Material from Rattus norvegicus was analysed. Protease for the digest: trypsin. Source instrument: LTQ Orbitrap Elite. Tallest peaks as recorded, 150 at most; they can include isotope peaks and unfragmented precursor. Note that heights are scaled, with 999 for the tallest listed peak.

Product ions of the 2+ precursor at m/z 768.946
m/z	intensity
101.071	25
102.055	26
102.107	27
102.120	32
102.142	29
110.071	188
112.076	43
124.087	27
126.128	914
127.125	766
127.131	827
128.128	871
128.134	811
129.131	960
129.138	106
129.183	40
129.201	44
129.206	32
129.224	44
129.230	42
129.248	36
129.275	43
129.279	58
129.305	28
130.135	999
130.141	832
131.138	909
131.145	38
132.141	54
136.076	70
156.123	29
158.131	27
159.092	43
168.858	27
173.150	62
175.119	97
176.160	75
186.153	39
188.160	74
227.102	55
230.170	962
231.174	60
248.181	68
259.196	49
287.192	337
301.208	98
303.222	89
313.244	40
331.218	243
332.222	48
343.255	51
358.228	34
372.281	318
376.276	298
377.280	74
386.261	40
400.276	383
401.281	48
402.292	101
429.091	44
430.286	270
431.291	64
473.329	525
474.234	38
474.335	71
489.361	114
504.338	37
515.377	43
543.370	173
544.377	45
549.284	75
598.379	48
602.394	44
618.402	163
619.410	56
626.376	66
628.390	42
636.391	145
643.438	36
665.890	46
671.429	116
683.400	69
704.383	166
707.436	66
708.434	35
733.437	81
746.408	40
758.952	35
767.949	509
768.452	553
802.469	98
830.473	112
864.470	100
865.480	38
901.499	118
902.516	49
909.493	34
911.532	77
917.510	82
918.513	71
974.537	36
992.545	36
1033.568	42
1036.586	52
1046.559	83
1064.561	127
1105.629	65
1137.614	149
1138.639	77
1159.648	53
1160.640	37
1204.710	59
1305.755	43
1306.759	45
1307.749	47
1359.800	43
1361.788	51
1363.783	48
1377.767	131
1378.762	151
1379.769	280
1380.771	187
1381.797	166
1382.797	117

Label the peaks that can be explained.
y1 +K[TMT6plex]: 376.276
y2 +P: 473.329
y3 +Y: 636.391
y4 +A: 707.436
y8: 1137.614
b1 +[TMT6plex]-G: 287.192
b2 +L: 400.276
b4 +PE: 626.376
b7 +GFA: 901.499
b8 +Y: 1064.561
b8-H2O: 1046.559
a1: 259.196
a2: 372.281
a4: 598.379
immonium E: 102.055
immonium Y: 136.076
intact tag: 230.170
tag reporter: 126.128
tag reporter: 127.125
tag reporter: 127.131
tag reporter: 128.128
tag reporter: 128.134
tag reporter: 129.131
tag reporter: 129.138
tag reporter: 130.135
tag reporter: 130.141
tag reporter: 131.138
tag reporter: 131.145
tag reporter 13C: 132.141
intact tag 13C: 231.174
y1 13C: 377.280
b2 13C: 401.281
y2 13C: 474.335
y4 13C: 708.434

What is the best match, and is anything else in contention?
1. [TMT6plex]-GLPEGFAYPK[TMT6plex] (confidence 0.99)